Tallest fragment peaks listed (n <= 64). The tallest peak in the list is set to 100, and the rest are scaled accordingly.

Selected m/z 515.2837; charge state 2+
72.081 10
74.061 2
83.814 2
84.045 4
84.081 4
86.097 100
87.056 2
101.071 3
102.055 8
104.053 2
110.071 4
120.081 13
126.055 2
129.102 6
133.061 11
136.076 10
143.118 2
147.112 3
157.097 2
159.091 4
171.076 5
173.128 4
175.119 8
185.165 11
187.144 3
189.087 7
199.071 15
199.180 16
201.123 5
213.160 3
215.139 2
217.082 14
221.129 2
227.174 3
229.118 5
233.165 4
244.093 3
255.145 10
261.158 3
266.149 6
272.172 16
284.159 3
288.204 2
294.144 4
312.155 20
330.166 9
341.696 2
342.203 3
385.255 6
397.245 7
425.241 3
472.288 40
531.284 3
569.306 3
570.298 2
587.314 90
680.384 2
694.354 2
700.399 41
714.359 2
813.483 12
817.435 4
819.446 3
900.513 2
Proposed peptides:
  ESLIDSLPR (0.99)
Modified residues: none; Chemical formula: C44H76N12O16; Share of listed intensity explained: 74%; Bonds covered: 8 of 8; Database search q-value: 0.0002
What each peak is: Imm-E-H2O (84.045), Imm-L/I (86.097), a1 (102.055), internal SL-CO (173.128), y1 (175.119), a2 (189.087), b2-H2O (199.071), internal LI-CO (199.180), internal SL (201.123), b2 (217.082), internal LI (227.174), internal ID (229.118), y2-NH3 (255.145), y2 (272.172), b3-H2O (312.155), b3 (330.166), y6-H2O++ (341.696), internal LID (342.203), y3 (385.255), b4-H2O (425.241), y4 (472.288), y5-H2O (569.306), y5 (587.314), y6 (700.399), y7 (813.483), y8 (900.513)

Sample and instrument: Taxonomy: Arabidopsis thaliana. Recorded for this sample: strain: Col-0; material: root; treatment: biotin 150 µM, 1 h; extract: streptavidin pull-down of biotinylated proteins. Protease used: trypsin. Acquired on Q Exactive HF. Fragments with a clear isotope pattern were recalculated as singly charged ions.